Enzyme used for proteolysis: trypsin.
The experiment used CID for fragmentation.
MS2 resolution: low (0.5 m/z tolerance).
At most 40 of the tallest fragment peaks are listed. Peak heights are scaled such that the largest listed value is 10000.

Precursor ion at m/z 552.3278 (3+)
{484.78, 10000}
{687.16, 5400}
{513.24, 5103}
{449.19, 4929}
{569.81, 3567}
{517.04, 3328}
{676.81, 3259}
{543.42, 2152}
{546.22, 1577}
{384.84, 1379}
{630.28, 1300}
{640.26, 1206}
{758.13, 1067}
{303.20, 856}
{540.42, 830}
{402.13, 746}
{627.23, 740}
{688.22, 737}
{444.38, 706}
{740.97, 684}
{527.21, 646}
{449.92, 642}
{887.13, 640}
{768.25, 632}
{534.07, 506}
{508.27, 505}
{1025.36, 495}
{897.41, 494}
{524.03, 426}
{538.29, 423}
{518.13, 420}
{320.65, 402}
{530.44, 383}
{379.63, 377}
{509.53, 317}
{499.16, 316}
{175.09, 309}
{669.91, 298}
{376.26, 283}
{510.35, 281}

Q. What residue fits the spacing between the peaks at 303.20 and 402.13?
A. That is a gap of 98.93, so it matches valine (V) (residue mass 99.07).

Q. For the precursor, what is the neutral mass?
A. 1653.962 Da, calculated as (m/z − 1.00728) × 3.

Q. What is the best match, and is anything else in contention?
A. (+229.16)-LALLQEAGLDVQR (firm, 99%)

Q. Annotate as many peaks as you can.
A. 175.09 [y1]; 303.20 [y2]; 402.13 [y3]; 517.04 [y4]; 630.28 [y5]; 687.16 [y6]; 758.13 [y7]; 379.63 [y7²⁺]; 887.13 [y8]; 444.38 [y8²⁺]; 508.27 [y9²⁺]; 527.21 [b3]; 640.26 [b4]; 768.25 [b5]; 897.41 [b6]; 449.19 [b6²⁺]; 484.78 [b7²⁺]; 1025.36 [b8]; 513.24 [b8²⁺]; 569.81 [b9²⁺]; 627.23 [b10²⁺]; 676.81 [b11²⁺]; 740.97 [b12²⁺]; 384.84 [b5²⁺ or y3-NH3]; 546.22 [precursor-H2O³⁺]; 518.13 [y4 iso1]; 688.22 [y6 iso1]

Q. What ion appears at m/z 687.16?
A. The peak at m/z 687.16 belongs to y6, i.e. the last 6 residues (GLDVQR), charge 1+.

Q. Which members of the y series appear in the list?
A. y1, y2, y3, y4, y5, y6, y7, y8 and y9.

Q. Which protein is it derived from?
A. F-BAR and double SH3 domains protein 1 (Fchsd1, Q6PFY1), residues 391 to 403.

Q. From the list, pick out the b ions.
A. b3, b4, b5, b6, b7, b8, b9, b10, b11 and b12.